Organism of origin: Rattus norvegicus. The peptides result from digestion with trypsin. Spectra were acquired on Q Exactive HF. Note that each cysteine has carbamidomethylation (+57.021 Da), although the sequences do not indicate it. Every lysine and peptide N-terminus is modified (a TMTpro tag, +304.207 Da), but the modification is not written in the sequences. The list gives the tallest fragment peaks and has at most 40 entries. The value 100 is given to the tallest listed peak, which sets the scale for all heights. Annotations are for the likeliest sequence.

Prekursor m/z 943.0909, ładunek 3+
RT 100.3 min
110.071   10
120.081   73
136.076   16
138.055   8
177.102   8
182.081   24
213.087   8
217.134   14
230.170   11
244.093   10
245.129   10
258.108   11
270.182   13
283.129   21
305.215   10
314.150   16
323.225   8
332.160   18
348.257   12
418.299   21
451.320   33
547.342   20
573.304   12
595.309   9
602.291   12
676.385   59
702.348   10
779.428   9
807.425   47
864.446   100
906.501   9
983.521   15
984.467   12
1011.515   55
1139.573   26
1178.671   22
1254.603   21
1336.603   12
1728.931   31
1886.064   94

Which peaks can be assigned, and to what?
  182.081 y1 +Y
  283.129 y2 +T
  984.467 y8
  418.299 b1 +L
  547.342 b2 +E
  676.385 b3 +E
  807.425 b4 +M
  864.446 b5 +G
  1011.515 b6 +F
  1139.573 b7 +Q
  1254.603 b8 +D
  779.428 a4
  983.521 a6
  217.134 internal PF-CO
  244.093 internal QD
  245.129 internal PF
  258.108 internal QE
  314.150 internal PFS-H2O
  332.160 internal PFS
  573.304 internal PFSLQ
  702.348 internal PFSLQE
  120.081 Imm-F
  136.076 Imm-Y
  305.215 intact tag

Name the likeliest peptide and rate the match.
LEEMGFQDSDGDSQPFSLQETY
Reliability: 99%

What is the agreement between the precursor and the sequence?
The calculated m/z equals 943.0907; accordingly, the error equals +0.2 ppm.

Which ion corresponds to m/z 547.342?
What appears at m/z 547.342 is b2, namely the first 2 residues (LE), charge 1+.